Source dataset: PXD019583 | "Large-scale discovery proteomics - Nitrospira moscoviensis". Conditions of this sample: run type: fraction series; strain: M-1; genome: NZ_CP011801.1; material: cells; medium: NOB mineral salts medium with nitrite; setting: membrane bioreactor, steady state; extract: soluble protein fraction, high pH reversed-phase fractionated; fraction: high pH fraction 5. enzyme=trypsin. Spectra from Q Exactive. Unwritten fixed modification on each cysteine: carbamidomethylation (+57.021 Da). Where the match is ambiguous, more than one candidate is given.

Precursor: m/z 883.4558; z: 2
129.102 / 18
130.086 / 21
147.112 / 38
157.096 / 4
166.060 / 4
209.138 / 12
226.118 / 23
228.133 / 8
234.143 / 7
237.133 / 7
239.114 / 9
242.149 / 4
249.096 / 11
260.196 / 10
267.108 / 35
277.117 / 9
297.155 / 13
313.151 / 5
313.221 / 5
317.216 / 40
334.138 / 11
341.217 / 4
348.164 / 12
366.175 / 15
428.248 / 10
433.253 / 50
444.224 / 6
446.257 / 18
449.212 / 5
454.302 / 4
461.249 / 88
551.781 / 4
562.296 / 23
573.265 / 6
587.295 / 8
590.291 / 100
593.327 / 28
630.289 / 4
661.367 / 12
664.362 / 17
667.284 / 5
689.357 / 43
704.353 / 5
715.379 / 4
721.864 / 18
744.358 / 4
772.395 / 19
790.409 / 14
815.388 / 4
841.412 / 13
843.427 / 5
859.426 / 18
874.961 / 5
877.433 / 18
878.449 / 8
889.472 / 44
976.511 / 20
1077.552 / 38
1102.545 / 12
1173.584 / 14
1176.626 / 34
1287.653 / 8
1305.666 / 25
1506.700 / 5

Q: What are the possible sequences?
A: [-17.0265]-QLVHEVTSPQAFEGLK [secure]

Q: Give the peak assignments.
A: 129.10 (y(1)-H2O) | 130.09 (y(1)-NH3) | 147.11 (y(1)) | 209.14 (int VH-CO) | 226.12 (int PQ) | 237.13 (int VH) | 239.11 (int HE-CO) | 249.10 (int HE-H2O) | 260.20 (y(2)) | 267.11 (int HE) | 277.12 (int FE) | 297.16 (int PQA) | 313.15 (int SPQ) | 317.22 (y(3)) | 334.14 (int FEG) | 348.16 (int VHE-H2O) | 366.18 (int VHE) | 428.25 (y(4)-H2O) | 433.25 (a(4)) | 444.22 (b(4)-NH3) | 446.26 (y(4)) | 461.25 (b(4)) | 551.78 (b(10)^2) | 562.30 (a(5)) | 573.27 (b(5)-NH3) | 587.30 (b(11)^2) | 590.29 (b(5)) | 593.33 (y(5)) | 630.29 (int PQAFEG) | 661.37 (a(6)) | 664.36 (y(6)) | 689.36 (b(6)) | 721.86 (y(13)^2) | 772.40 (b(7)-H2O) | 790.41 (b(7)) | 859.43 (b(8)-H2O) | 877.43 (b(8)) | 889.47 (y(8)) | 976.51 (y(9)) | 1077.55 (y(10)) | 1102.55 (b(10)) | 1173.58 (b(11)) | 1176.63 (y(11)) | 1287.65 (y(12)-H2O) | 1305.67 (y(12)) | 1506.70 (b(14))

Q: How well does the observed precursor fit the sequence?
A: The error is -4.3 ppm, given a calculated m/z of 883.4596.

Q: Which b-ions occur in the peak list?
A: b4, b5, b6, b7, b8, b10, b11 and b14.